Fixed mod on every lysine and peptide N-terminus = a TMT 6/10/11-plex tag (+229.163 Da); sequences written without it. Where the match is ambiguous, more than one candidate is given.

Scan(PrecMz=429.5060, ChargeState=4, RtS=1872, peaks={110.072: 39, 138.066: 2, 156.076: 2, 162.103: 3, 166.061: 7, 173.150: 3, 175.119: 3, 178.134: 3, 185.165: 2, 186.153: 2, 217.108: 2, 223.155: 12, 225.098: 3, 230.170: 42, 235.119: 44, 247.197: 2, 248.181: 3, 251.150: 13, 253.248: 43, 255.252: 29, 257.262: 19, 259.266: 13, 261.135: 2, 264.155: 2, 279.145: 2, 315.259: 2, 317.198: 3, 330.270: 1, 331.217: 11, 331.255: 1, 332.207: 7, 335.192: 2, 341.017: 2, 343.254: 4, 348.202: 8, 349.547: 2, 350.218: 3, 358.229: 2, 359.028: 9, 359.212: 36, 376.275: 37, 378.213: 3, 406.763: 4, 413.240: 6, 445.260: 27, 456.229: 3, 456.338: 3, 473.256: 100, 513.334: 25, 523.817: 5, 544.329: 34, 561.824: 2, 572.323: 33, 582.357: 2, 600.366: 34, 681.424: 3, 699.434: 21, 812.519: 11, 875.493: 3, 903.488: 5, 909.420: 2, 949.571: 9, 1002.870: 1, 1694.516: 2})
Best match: ENVPPHLVSHK
P(correct): 99%
PTMs: only the fixed ones; Molecular formula: C72[13C]8H129N19[15N]2O20; Error: +1.0 ppm; Explained intensity: 75%; Bonds covered: 10 of 10; Order taken from the database: none
Ion assignments: {"110.07": "imm H", "223.16": "int HL-CO", "225.10": "int SH", "230.17": "tag ion", "235.12": "int PH", "251.15": "int HL", "317.20": "y(6)+++", "331.22": "a(1)", "348.20": "int PHL", "349.55": "y(7)+++", "350.22": "y(4)++", "359.21": "b(1)", "376.28": "y(1)", "406.76": "y(5)++", "445.26": "a(2)", "456.23": "b(2)-NH3", "473.26": "b(2)", "513.33": "y(2)", "523.82": "y(7)++", "544.33": "a(3)", "572.32": "b(3)", "582.36": "y(3)-H2O", "600.37": "y(3)", "681.42": "y(4)-H2O", "699.43": "y(4)", "812.52": "y(5)", "875.49": "a(6)", "903.49": "b(6)", "949.57": "y(6)"}

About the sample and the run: The sample was prepared from Lathyrus oleraceus subsp. oleraceus. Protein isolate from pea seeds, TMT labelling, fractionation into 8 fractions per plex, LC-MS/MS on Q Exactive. Conditions of this sample: material: seed protein isolate. The sample was digested using trypsin. Mass spectrometer: Q Exactive.